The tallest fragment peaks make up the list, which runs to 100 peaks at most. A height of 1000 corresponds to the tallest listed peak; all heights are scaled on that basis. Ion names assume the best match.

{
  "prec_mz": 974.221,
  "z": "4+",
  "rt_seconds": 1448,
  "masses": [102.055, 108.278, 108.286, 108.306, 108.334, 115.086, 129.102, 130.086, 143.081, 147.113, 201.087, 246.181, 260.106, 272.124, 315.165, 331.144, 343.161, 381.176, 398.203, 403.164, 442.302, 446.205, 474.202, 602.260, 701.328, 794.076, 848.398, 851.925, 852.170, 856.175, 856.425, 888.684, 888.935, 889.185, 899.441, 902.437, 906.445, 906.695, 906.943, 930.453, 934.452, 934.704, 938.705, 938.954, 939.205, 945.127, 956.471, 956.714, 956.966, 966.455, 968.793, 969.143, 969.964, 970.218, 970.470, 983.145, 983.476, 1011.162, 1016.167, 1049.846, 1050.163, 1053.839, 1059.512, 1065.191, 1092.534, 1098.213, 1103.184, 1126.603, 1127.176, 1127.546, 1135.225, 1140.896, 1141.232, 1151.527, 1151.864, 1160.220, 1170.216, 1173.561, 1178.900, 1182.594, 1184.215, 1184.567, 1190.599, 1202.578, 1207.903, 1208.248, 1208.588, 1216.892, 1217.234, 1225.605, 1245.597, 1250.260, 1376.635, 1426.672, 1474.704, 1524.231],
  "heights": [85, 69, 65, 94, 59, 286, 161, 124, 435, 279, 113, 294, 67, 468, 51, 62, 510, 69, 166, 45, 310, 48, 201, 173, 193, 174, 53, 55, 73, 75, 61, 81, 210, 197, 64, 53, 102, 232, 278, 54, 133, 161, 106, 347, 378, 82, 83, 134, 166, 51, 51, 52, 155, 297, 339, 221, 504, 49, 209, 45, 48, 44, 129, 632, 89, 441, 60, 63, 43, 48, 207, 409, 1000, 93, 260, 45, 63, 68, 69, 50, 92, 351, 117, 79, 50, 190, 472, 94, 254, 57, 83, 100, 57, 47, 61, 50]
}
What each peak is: 102.055 -> imm. E | 115.086 -> a2 | 129.102 -> y1-H2O | 130.086 -> y1-NH3 | 143.081 -> b2 | 147.113 -> y1 | 201.087 -> int AE | 246.181 -> y2 | 260.106 -> int MQ | 272.124 -> b3 | 315.165 -> a4 | 331.144 -> int AMQ | 343.161 -> b4 | 403.164 -> int AEAM | 442.302 -> y4 | 446.205 -> a5 | 474.202 -> b5 | 602.260 -> b6 | 701.328 -> b7 | 794.076 -> y21³⁺ | 848.398 -> b8 | 899.441 -> y24³⁺ | 906.445 -> y32⁴⁺ | 906.695 -> y32⁴⁺ 13C | 906.943 -> y32⁴⁺ 13C2 | 938.705 -> y33⁴⁺ | 938.954 -> y33⁴⁺ 13C | 939.205 -> y33⁴⁺ 13C2 | 945.127 -> y25³⁺ | 969.964 -> p-NH3⁴⁺ | 970.218 -> p-NH3⁴⁺ 13C | 970.470 -> p-NH3⁴⁺ 13C2 | 983.145 -> y26³⁺ | 983.476 -> y26³⁺ 13C | 1016.167 -> y27³⁺ | 1065.191 -> y28³⁺ | 1098.213 -> y29³⁺ | 1140.896 -> y30³⁺ | 1141.232 -> y30³⁺ 13C | 1151.527 -> b31³⁺ | 1151.864 -> b31³⁺ 13C | 1184.567 -> y31³⁺ | 1190.599 -> y21²⁺ | 1208.248 -> y32³⁺ | 1208.588 -> y32³⁺ 13C | 1216.892 -> b33³⁺ | 1217.234 -> b33³⁺ 13C
Possible peptides:
1) AAEAMQVFVNHNSDQGPNGHGYRREESVEIEPVVK | 90%
Monoisotopic mass: 3892.8551 Da
Explained intensity: 75%
Bonds covered: 14 of 34
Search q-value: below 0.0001
Observed mass: 3892.855 Da
Residues whose order the peaks leave open: N12-D14, Q15-E31, P32-V33

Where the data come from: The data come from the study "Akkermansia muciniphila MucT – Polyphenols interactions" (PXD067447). The sample was sourced from Akkermansia muciniphila ATCC BAA-835. Conditions of this sample: strain: MucT (ATCC BAA-835); material: cells; medium: basal medium; treatment: vehicle control; time: 21 h. Digestion was done with trypsin. The peptide ions were fragmented by HCD; the mass spectrometer was Orbitrap Exploris 480.